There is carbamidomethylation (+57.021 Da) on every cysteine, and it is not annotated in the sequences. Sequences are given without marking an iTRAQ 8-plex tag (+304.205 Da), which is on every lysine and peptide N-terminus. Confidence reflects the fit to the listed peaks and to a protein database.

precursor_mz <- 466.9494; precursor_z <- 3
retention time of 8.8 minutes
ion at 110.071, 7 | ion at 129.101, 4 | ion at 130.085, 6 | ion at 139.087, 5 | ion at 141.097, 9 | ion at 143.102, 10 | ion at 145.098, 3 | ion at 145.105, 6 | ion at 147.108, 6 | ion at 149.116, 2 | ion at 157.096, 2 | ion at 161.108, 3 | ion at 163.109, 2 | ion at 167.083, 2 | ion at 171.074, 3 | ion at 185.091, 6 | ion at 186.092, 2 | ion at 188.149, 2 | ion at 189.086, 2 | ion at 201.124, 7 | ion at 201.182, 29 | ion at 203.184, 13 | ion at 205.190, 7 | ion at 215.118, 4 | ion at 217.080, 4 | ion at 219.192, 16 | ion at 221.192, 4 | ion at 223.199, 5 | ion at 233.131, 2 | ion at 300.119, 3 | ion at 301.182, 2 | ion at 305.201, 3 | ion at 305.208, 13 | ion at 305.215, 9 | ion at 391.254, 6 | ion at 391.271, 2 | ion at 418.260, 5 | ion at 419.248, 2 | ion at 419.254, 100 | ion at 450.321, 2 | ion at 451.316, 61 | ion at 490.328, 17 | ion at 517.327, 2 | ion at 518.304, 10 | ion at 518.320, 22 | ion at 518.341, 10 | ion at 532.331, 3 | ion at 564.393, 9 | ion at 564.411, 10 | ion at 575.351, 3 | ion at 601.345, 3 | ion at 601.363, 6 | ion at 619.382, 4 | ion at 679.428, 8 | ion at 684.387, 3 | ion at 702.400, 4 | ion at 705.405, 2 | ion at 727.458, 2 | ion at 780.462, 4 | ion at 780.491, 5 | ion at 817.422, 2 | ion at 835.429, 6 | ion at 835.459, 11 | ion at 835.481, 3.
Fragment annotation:
| m/z | ion |
|---|---|
| 451.32 | y1 |
| 564.41 | y2 |
| 679.43 | y3 |
| 780.49 | y4 |
| 419.25 | b1 |
| 518.32 | b2 |
| 619.38 | b3 |
| 835.46 | b5 |
| 601.36 | b3-H2O |
| 702.40 | b4-H2O |
| 817.42 | b5-H2O |
| 391.25 | a1 |
| 490.33 | a2 |
| 201.12 | internal VT |
| 305.22 | intact tag |
Rank 1: NVTTDIK
Conf.: 0.99
Chemical formula: C47[13C]14H107N15[15N]2O19; Matched intensity: 51%; Backbone bonds with an ion: 6 of 6; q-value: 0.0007; Precursor neutral mass: 1397.826 Da; Order not shown by the fragments: none

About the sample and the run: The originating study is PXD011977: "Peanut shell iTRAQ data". Taxonomy: Arachis hypogaea. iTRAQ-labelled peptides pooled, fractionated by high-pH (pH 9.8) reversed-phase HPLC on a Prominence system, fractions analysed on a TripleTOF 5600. Recorded for this sample: run type: fraction series; material: shell; extract: high-pH reversed-phase peptide fraction; itraq channels: mixed treatment conditions. Proteins were subjected to digestion with trypsin. Tandem mass spectra were obtained on TripleTOF 5600.